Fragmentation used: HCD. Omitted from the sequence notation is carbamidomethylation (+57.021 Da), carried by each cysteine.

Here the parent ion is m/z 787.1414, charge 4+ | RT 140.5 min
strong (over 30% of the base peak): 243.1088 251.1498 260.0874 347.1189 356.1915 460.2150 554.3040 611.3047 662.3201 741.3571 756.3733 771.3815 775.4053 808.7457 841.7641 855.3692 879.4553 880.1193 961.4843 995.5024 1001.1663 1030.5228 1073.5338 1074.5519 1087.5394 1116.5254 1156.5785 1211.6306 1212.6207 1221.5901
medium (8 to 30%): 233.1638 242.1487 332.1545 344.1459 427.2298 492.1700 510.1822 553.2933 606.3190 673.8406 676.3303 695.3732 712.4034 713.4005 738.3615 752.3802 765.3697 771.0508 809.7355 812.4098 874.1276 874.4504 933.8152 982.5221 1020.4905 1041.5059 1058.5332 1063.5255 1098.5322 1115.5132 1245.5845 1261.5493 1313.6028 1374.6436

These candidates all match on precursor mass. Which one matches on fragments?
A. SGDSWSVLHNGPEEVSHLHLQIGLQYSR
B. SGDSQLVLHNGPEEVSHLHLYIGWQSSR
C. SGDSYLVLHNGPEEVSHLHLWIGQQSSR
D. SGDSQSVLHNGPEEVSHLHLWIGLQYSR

Candidate C. The b and y ions that match come to 4 for A, 4 for B, 17 for C and 4 for D.

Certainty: 0.99
Fragment matches:
mz,ion
251.1498,internal-LH
260.0874,b3
332.1545,y3-17
347.1189,b4
427.2298,internal-IGQQ
460.2150,y4-17
492.1700,b5-18
510.1822,b5
606.3190,y10^2
662.3201,y6
771.0508,y20^3
775.4053,y7
808.7457,y21^3
841.7641,y22^3
879.4553,y23^3
933.8152,y24^3
961.4843,y8
1001.1663,y26^3
1030.5228,y18^2
1087.5394,y19^2
1211.6306,y10
1212.6207,y21^2